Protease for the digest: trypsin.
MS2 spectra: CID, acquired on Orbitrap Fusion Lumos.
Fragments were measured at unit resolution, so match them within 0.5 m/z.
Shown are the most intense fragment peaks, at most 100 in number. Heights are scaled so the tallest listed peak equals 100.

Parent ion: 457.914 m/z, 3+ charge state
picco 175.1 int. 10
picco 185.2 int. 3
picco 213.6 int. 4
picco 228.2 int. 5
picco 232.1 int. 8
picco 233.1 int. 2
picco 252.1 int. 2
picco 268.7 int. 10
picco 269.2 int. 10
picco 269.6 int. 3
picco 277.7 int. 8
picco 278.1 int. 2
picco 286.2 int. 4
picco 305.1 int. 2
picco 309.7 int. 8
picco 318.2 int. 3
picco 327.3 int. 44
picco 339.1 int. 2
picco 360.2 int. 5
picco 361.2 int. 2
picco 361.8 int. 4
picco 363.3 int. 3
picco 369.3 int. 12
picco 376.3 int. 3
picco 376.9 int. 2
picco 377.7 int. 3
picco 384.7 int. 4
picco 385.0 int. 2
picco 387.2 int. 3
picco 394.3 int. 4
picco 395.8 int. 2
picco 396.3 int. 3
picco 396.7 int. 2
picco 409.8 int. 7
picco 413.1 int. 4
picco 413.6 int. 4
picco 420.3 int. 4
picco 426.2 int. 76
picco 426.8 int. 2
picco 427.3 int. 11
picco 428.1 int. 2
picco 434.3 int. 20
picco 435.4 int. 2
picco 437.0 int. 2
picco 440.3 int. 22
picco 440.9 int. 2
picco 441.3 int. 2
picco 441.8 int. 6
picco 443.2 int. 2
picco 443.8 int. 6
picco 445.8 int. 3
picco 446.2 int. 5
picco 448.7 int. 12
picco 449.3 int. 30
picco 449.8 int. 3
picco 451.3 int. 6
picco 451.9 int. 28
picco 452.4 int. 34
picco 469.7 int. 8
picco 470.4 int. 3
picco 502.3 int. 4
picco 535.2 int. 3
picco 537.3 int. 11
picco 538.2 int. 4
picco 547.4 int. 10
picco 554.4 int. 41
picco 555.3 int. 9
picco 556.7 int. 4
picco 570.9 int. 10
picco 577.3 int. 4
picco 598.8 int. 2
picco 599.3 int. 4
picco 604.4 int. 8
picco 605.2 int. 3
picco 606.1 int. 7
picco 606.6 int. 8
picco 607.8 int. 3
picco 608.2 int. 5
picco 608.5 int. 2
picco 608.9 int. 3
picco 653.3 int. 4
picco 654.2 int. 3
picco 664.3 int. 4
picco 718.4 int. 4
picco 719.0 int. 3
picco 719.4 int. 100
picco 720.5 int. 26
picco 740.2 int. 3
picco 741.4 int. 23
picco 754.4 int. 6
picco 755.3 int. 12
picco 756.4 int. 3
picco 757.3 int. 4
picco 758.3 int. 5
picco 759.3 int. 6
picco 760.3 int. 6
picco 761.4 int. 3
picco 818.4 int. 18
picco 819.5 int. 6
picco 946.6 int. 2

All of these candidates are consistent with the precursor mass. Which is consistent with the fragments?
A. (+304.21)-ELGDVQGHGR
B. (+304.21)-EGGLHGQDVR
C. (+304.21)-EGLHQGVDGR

Chosen: A ((+304.21)-ELGDVQGHGR).

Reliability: very high, 99%
Annotation: y1 at 175.1 | y2 at 232.1 | y3 at 369.3 | y4 at 426.2 | y5 at 554.4 | y5^2 at 277.7 | y6 at 653.3 | y6^2 at 327.3 | b1 at 434.3 | b2 at 547.4 | b3 at 604.4 | b4 at 719.4 | b5 at 818.4 | b6 at 946.6 | b8^2 at 570.9 | y5-NH3 at 537.3 | precursor-H2O^3 at 451.9 | b1 M+1 at 435.4 | y5-NH3 M+1 at 538.2 | y5 M+1 at 555.3 | b3 M+1 at 605.2 | b4 M+1 at 720.5 | b5 M+1 at 819.5